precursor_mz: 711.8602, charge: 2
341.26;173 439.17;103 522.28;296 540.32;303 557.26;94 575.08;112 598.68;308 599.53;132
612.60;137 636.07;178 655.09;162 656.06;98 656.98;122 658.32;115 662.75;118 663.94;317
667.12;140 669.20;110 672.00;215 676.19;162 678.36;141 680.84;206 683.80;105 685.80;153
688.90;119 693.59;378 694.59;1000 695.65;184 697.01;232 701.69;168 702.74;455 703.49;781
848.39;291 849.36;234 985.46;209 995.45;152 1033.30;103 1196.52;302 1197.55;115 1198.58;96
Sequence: IINSFTQDDIEK
Reliability: 99%
Elemental formula: C62H99N15O23
Calculated mass: 1421.7038 Da
Precursor error: +1.4 ppm
Backbone bonds with an ion: 4 of 11
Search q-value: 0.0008
Species: Homo sapiens
Order not shown by the fragments: T6-K12
Peak labels:
341.26,b3
557.26,b5-H2O
598.68,y10++
658.32,b6-H2O
702.74,parent-H2O++
848.39,y7
995.45,y8
1196.52,y10
1197.55,y10 isotope

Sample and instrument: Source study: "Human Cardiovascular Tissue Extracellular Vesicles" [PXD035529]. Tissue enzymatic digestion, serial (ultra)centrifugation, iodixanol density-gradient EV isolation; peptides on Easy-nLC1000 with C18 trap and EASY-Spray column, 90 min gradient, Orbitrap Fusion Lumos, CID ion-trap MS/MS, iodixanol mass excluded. Recorded for this sample: organism: Homo sapiens; material: carotid artery tissue extracellular vesicles. Proteins were subjected to digestion with trypsin. Acquisition: CID on Orbitrap Fusion Lumos. The fragment scans are low resolution (about ±0.5 m/z).